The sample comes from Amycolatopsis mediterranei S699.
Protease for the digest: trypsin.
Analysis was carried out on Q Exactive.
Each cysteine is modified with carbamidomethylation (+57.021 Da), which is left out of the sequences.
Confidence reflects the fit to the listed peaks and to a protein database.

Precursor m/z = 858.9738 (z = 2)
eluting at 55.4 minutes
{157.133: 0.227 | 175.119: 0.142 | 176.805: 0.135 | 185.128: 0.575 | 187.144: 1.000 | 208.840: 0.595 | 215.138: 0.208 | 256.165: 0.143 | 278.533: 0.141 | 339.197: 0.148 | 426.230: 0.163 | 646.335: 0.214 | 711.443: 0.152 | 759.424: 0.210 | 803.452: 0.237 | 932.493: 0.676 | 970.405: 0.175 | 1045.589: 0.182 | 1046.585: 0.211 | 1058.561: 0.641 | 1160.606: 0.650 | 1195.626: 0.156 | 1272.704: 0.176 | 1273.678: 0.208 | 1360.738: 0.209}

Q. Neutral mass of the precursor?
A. 1715.933 Da, where the mass equals 2 times (m/z − 1.00728).

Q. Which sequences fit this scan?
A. ALATSLDIETVSDLLR
ID confidence: 0.99

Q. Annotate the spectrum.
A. 175.119 y_1, 803.452 y_7, 932.493 y_8, 1045.589 y_9, 1160.606 y_10, 1273.678 y_11, 1360.738 y_12, 185.128 b_2, 256.165 b_3, 339.197 b_4-18, 426.230 b_5-18, 157.133 a_2, 1046.585 y_9 M+1

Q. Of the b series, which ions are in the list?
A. b2 and b3.